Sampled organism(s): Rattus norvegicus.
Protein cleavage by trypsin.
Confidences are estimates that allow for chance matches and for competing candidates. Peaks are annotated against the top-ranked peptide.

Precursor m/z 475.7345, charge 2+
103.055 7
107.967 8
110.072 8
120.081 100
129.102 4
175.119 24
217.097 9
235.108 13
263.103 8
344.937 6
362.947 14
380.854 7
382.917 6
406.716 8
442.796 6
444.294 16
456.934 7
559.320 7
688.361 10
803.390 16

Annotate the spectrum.
- imm(F), 120.081
- y1, 175.119
- a2, 235.108
- b2, 263.103
- y4, 444.294
- y5, 559.320
- y6, 688.361
- y7, 803.390

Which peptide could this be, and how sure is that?
FDEN[Deamidated]AVVR (confidence 99%)

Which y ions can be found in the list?
y1, y4, y5, y6 and y7.

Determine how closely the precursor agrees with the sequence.
Calc. m/z 475.7325, error +4.1 ppm.